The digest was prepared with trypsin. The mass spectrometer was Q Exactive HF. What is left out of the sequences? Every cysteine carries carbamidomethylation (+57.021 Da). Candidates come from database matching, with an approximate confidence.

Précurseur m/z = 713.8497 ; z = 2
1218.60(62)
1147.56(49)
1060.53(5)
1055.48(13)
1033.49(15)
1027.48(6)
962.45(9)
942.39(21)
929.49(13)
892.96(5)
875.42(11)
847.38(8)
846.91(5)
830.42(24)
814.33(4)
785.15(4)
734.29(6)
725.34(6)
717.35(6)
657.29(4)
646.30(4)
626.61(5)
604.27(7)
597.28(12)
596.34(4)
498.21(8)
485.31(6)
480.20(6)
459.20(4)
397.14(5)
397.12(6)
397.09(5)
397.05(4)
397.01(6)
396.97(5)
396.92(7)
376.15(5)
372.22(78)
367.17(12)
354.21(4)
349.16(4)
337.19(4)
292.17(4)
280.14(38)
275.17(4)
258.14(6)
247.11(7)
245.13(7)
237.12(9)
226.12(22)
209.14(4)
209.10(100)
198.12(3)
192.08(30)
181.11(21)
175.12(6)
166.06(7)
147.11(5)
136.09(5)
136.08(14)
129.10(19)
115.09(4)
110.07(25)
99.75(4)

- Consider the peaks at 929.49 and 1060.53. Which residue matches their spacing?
  It works out to 131.04, which fits methionine (M) (residue mass 131.04).

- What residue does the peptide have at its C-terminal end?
  Lysine, symbol K.

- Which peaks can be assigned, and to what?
  m/z 147.11: y1 +K
m/z 275.17: y2 +Q
m/z 372.22: y3 +P
m/z 485.31: y4 +L
m/z 830.42: y7 +GCQ
m/z 929.49: y8 +V
m/z 1060.53: y9 +M
m/z 1147.56: y10 +S
m/z 1218.60: y11 +A
m/z 209.10: b2 +AH
m/z 280.14: b3 +A
m/z 367.17: b4 +S
m/z 498.21: b5 +M
m/z 597.28: b6 +V
m/z 814.33: b8 +GC
m/z 942.39: b9 +Q
m/z 1055.48: b10 +L
m/z 129.10: y1-18
m/z 258.14: y2-17
m/z 354.21: y3-18
m/z 596.34: y5-17
m/z 349.16: b4-18
m/z 480.20: b5-18
m/z 181.11: a2
m/z 1027.48: a10
m/z 198.12: int PQ-28
m/z 226.12: int PQ
m/z 459.20: int GCQL
m/z 110.07: imm. H

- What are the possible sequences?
  1. AHASMVGCQLPQK, very high
Apparently also in the isolation window: YTEASGTLGNEER (2+), giving y1 175.12, y5 604.27, y6 717.35, y8 875.42, y9 962.45, y10 1033.49